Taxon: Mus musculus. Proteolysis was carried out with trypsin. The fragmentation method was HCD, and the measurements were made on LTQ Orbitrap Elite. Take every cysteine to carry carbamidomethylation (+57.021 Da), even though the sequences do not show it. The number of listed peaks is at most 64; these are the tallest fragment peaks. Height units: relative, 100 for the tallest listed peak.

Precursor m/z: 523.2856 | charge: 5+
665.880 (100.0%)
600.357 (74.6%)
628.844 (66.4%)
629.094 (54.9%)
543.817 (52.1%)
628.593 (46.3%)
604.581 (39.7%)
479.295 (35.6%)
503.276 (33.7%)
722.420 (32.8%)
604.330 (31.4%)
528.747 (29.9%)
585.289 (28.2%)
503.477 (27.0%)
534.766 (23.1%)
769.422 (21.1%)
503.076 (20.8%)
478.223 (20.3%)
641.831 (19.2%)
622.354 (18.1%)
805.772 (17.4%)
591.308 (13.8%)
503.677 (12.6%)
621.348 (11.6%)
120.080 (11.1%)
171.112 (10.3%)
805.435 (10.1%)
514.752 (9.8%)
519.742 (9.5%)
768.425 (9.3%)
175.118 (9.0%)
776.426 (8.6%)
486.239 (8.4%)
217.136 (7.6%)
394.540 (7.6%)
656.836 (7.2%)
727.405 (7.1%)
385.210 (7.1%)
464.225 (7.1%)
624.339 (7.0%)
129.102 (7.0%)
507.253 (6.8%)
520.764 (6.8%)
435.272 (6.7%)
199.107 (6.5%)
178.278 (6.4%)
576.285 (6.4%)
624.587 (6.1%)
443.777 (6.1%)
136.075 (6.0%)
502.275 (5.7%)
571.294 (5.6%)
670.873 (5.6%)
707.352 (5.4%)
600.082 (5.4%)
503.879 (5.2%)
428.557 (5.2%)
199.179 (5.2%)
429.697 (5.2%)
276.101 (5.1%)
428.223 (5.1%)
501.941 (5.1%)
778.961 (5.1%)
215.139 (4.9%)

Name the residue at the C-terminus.
Arginine, i.e. R.

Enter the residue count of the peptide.
Number of residues: 22.

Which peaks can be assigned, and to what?
y1+: 175.118
y7++: 443.777
y8++: 479.295
y9++: 543.817
y10++: 600.357
y11++: 665.880
y12++: 722.420
y13++: 778.961
y18+++: 727.405
y19+++: 776.426
y20+++: 805.435
y21^5: 503.076
b2+: 199.107
b9++: 528.747
b10++: 585.289
b11++: 641.831
b11+++: 428.223
b12++: 707.352
b15+++: 576.285
b9-H2O++: 519.742
a2+: 171.112
internal TI: 215.139
imm(F): 120.080
b11+++ iso1: 428.557
y21^5 iso1: 503.276
y21^5 iso2: 503.477
y21^5 iso3: 503.677
y20+++ iso1: 805.772

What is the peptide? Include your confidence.
TPSFNDRTHLLMLEATIREVLR, 99%